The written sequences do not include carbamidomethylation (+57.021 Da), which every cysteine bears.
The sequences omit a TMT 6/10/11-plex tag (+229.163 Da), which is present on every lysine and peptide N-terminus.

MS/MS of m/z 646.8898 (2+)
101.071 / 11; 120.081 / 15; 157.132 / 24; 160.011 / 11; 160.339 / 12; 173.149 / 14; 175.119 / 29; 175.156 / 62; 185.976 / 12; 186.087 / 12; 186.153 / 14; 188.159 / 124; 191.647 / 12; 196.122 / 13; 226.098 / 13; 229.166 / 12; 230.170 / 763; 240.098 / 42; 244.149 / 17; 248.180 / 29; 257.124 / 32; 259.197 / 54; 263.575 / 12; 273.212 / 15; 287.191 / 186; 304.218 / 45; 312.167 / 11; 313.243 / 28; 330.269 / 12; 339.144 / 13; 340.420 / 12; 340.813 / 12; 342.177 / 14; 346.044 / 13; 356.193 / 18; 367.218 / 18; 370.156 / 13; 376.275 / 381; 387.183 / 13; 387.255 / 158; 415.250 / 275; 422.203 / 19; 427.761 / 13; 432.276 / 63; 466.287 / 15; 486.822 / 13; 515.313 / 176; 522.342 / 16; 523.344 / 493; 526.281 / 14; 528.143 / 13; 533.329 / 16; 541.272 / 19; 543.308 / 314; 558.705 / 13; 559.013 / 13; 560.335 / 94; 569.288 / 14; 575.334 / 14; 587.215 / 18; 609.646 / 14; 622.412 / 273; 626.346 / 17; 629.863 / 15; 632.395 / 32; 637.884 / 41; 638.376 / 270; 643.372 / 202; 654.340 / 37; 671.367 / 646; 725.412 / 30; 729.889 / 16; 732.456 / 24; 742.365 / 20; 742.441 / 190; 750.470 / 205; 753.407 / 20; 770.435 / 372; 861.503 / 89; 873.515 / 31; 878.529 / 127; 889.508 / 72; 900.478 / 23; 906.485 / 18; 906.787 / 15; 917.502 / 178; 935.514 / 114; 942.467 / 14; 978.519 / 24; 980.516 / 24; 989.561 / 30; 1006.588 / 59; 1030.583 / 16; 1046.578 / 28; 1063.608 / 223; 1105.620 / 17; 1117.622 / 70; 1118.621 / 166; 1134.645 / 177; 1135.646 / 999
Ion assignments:
376.275: y1 +K
523.344: y2 +F
622.412: y3 +V
750.470: y4 +Q
878.529: y5 +Q
1006.588: y6 +Q
287.191: b1 +G
415.250: b2 +Q
543.308: b3 +Q
671.367: b4 +Q
770.435: b5 +V
917.502: b6 +F
732.456: y4-H2O
861.503: y5-NH3
989.561: y6-NH3
526.281: b3-NH3
654.340: b4-NH3
753.407: b5-NH3
900.478: b6-NH3
259.197: a1
387.255: a2
515.313: a3
643.372: a4
742.441: a5
889.508: a6
637.884: p-H2O 2+
638.376: p-NH3 2+
257.124: internal QQ
356.193: internal QQV
101.071: immonium Q
120.081: immonium F
230.170: cleaved tag
Candidate peptides:
  GQQQVFK, 99%
Chemical formula: C53[13C]8H99N13[15N]2O15
Calculated monoisotopic mass: 1291.7654 Da
Explained intensity: 65%
Species: Mus musculus
Neutral mass: 1291.765 Da
Order not shown by the fragments: none

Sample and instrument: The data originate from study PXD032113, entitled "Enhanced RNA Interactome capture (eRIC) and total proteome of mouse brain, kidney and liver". The biological material was derived from Mus musculus. The sample: strain: C57BL/6J; genotype: wild type. The digesting enzyme was trypsin. Measured on Orbitrap Fusion Lumos.